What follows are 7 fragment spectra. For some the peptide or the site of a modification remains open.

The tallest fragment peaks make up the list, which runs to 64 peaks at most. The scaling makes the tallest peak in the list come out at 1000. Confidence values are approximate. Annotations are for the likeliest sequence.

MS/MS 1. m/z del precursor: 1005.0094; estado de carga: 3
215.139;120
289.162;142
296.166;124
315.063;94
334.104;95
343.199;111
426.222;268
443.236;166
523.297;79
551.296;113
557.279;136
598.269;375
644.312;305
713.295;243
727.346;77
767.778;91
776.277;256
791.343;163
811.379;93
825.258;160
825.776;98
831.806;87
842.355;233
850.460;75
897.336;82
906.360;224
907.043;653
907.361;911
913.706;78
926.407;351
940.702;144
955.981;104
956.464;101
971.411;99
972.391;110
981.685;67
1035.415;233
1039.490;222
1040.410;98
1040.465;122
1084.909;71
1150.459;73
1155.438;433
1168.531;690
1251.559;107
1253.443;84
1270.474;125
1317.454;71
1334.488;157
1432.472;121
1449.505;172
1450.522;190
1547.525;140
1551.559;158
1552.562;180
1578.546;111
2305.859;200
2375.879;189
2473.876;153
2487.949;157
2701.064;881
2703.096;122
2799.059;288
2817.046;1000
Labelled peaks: 289.162 y2 +NR, 426.222 y3 +H, 598.269 y5 +GD, 713.295 y6 +D, 215.139 b2 +TL, 343.199 b3 +Q, 551.296 b5 +AH, 811.379 b7 +ME, 926.407 b8 +D, 1039.490 b9 +L, 1168.531 b10 +E, 1040.410 y9-H3PO4, 1155.438 y10-H3PO4, 1270.474 y11-H3PO4, 1251.559 b11-H3PO4, 523.297 a5
Sequence: TLQAHMEDLET(ph)S(ph)EDDS(ph)EEDGDHNR (fairly high, 95%)
Share of listed intensity explained: 27% | Source protein: E3 ubiquitin-protein ligase MARCHF7 (MARCHF7, Q9H992) | Organism: Homo sapiens

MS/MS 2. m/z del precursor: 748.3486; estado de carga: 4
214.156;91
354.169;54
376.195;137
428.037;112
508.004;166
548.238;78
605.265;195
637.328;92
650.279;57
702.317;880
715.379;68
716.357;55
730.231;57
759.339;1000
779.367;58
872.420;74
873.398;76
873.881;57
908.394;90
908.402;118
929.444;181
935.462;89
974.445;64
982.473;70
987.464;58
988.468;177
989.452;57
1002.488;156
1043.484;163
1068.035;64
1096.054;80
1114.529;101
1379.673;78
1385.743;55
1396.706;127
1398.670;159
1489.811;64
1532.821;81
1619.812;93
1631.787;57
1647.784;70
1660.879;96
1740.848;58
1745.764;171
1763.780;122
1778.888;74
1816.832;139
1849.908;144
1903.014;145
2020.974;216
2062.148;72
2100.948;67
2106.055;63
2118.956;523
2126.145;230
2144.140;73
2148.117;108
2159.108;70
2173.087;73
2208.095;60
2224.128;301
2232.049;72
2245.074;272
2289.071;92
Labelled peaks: no ion series assigned
Sequence: unassigned

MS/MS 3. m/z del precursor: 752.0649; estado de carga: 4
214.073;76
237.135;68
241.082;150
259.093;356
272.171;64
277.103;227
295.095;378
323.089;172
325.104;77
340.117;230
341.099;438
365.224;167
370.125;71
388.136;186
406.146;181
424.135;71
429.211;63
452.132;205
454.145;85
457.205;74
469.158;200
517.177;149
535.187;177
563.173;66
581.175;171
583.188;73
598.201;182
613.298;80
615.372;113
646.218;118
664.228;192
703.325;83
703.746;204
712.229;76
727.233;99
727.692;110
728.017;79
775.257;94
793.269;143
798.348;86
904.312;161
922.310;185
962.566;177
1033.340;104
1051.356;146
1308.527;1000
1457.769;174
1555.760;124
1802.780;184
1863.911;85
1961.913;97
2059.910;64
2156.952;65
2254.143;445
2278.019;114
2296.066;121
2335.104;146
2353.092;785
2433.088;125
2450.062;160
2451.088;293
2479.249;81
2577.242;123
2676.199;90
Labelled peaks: 259.093 b2 +EE, 388.136 b3 +E, 517.177 b4 +E, 646.218 b5 +E, 775.257 b6 +E, 904.312 b7 +E, 1033.340 b8 +E, 241.082 b2-H2O, 370.125 b3-H2O
Sequence: EEEEEEEENRM(ox)SEEAEK(lac)QYQQNK picked at isotope +2 (very low, 20%) / EEEEEEEENRM(ox)SEEAEKQYQQNK(lac) picked at isotope +2 (very low, 15%)

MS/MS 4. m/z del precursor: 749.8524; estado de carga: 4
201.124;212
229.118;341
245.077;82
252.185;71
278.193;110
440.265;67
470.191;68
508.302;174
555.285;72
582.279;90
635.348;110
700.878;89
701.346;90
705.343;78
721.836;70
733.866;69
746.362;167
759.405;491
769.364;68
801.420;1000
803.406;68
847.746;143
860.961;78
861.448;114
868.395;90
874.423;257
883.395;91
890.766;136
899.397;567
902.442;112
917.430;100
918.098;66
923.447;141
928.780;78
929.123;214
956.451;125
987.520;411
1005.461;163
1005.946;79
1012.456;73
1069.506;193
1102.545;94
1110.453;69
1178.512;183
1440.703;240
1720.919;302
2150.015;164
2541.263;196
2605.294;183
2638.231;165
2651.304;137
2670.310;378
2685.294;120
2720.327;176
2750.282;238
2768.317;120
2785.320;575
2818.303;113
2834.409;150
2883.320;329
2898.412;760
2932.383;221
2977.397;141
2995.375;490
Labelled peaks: no ion series assigned
Sequence: unassigned

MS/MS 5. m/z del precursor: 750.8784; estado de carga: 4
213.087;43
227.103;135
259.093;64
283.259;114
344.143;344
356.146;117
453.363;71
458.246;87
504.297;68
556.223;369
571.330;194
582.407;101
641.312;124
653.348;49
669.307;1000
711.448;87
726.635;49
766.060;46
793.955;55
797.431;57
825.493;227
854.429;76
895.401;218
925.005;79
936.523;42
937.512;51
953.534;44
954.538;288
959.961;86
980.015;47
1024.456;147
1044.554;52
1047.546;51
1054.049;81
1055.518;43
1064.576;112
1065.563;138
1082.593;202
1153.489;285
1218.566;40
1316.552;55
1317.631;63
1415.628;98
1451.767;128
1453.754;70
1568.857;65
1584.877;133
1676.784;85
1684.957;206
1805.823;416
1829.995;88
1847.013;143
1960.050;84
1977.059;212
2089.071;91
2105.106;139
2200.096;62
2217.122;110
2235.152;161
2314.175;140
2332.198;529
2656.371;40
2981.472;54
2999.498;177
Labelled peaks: no ion series assigned
Sequence: not identified

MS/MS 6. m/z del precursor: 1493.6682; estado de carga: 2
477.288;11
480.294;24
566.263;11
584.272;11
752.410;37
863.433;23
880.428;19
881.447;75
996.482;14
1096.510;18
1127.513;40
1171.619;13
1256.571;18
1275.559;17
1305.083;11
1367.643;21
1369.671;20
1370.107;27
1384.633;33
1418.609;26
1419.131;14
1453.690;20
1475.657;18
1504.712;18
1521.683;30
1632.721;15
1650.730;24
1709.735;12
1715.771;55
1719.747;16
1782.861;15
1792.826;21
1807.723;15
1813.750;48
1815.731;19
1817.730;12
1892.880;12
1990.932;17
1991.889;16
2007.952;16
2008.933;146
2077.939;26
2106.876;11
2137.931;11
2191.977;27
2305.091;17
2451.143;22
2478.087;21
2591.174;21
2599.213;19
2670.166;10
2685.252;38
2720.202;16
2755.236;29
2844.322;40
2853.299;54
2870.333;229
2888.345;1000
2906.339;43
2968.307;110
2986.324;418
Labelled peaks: 1991.889 y16, 1275.559 y21^2+, 584.272 b5, 566.263 b5-H2O, 880.428 b8-H2O, 2986.324 precursor
Sequence: TTSFFLNSPEKEHQEM(ox)DEGSQSLEK(lac) (very low, 25%) / TTSFFLNSPEK(lac)EHQEM(ox)DEGSQSLEK (very low, 15%)

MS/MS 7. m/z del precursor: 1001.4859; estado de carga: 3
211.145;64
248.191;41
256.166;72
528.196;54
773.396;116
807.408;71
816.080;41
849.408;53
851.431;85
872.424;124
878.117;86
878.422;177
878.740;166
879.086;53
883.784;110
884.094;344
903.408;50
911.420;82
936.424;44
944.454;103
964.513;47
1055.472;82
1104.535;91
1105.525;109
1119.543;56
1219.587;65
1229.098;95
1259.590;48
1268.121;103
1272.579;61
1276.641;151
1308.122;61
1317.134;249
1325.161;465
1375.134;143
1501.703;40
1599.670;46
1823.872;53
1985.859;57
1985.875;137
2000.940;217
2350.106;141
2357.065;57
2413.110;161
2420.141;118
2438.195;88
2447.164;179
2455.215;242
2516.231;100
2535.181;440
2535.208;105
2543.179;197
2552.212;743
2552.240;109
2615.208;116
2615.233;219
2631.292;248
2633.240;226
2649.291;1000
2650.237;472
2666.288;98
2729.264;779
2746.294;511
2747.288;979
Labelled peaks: 1259.590 y15, 911.420 b10, 1105.525 b12 +PP, 1501.703 b18, 1985.875 b26, 903.408 y10-NH3, 2633.240 y34-H2O, 1317.134 y34-H2O^2+, 2413.110 b31-H2O
Sequence: YSTGGPPPGPPPPAGGGGGAGGAGGGPPPGPPGAGDR (low, 60%) / VKC(cam)PNSGC(cam)WLEFPSIYGLKYHYQR (very low, 10%)

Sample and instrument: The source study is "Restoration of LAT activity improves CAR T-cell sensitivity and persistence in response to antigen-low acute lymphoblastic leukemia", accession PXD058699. The sample under study is from Homo sapiens. Proteolytic enzyme: trypsin. The instrument used was Q Exactive HF-X. Peaks come from MaxQuant's processed lists, in which most multiply charged fragments are given as 1+.